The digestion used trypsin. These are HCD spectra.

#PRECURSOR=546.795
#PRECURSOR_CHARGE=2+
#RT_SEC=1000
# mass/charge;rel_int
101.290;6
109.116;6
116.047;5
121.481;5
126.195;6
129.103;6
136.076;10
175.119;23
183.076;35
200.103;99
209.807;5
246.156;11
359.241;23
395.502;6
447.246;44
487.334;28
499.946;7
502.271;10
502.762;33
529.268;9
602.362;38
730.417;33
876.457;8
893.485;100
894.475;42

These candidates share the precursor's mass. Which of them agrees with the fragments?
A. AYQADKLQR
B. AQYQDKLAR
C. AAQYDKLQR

Choice B, AQYQDKLAR. b and y ions with a match: 2 for A, 9 for B and 1 for C.

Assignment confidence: secure, 99%
Ions assigned:
- y7, 893.49
- b2, 200.10
- y7++, 447.25
- y5, 602.36
- b2-NH3, 183.08
- y8-NH3++, 502.76
- y6, 730.42
- y4, 487.33
- y1, 175.12
- y3, 359.24
- y2, 246.16
- y8-H2O++, 502.27
- Y immonium, 136.08
- y7-NH3, 876.46